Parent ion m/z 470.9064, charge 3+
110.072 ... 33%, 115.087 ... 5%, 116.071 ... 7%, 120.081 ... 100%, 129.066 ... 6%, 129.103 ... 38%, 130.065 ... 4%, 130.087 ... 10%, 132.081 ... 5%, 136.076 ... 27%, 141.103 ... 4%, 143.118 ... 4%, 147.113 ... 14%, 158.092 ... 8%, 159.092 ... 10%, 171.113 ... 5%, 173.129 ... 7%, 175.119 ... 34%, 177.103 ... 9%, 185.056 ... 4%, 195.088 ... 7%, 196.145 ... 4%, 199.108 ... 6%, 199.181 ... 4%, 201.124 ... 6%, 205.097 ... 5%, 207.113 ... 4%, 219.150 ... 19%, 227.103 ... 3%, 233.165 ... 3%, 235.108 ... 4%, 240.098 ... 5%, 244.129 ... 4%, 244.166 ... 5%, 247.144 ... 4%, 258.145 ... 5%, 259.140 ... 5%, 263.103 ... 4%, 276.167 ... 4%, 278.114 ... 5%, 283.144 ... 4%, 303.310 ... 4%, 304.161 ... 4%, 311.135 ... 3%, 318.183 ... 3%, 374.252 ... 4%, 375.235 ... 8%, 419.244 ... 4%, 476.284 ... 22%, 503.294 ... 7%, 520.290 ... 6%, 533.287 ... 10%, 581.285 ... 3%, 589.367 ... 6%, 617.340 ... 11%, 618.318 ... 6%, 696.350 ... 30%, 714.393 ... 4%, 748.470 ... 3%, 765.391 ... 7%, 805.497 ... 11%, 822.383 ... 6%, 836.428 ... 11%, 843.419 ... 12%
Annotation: y1+ 175.119; y3+ 374.252; y4+ 503.294; y5+ 618.318; y6+ 765.391; y7+ 836.428; b2+ 171.113; b3+ 318.183; y1-NH3+ 158.092; a2+ 143.118; Imm-F 120.081
Best match: LGFEQAFDEAKR (confidence 0.99)
Mods: none | Formula: C63H95N17O20 | Error: +2.4 ppm | Intensity explained: 30% | Bonds covered: 8 of 11 | Protein's organism: Mus musculus | Neutral mass: 1409.697 Da
Probably mixed in: KMSFVNDLTVTR/3 at m/z 470.92, with y2+ 276.167; y3+ 375.235; y4+ 476.284; y5+ 589.367; b7+ 822.383

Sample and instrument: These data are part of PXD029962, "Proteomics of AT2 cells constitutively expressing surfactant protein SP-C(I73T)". organism=Mus musculus. Sample conditions: strain: C57BL/6J; material: isolated lung alveolar type 2 cells; genotype: Sftpc I73T knock-in (I73T/CreERT). Proteins were subjected to digestion with trypsin. Acquisition: HCD on Q Exactive HF.